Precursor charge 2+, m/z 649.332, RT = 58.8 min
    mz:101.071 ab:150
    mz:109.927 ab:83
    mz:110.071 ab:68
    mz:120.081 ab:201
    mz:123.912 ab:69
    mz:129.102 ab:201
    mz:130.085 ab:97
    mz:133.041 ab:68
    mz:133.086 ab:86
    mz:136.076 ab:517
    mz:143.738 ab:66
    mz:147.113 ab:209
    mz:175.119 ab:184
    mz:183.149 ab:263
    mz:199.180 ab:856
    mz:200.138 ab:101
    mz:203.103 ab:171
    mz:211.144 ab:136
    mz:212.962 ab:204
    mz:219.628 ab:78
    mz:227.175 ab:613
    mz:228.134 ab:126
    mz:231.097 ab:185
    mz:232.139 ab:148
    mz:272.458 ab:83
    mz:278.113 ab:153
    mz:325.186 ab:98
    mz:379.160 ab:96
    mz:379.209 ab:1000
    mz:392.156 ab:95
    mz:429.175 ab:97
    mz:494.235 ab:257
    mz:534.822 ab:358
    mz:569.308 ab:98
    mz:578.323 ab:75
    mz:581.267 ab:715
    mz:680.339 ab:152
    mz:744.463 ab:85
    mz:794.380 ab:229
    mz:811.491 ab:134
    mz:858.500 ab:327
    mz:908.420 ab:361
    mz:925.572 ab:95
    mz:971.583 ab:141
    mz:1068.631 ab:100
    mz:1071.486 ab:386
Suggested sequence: LLYNNVSN(deam)FGR
Estimated confidence: firm, 99%
Elemental formula: C58H88N16O18 | Calculated monoisotopic mass: 1296.6463 Da | Bond coverage: 9 of 10 | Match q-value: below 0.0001 | Protein: Clathrin heavy chain 1 (CLTC, P49951) | Position in protein: 1216-1226 | Protein's organism: Bos taurus | Stretches of unproven order: none
Matched peaks:
- 120.08: imm F
- 136.08: imm Y
- 175.12: y1
- 199.18: a2
- 227.18: b2
- 232.14: y2
- 278.11: int(YN)
- 379.21: y3
- 392.16: int(YNN)
- 494.24: y4
- 581.27: y5
- 680.34: y6
- 794.38: y7
- 908.42: y8
- 1071.49: y9

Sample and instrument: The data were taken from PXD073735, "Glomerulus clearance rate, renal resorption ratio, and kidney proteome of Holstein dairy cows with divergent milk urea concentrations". Species: Bos taurus. Recorded for this sample: strain: German Holstein; material: kidney cortex and medulla; medium: total mixed ration, 15% crude protein. Protease: trypsin. The mass spectrometer used for acquisition was Q Exactive HF.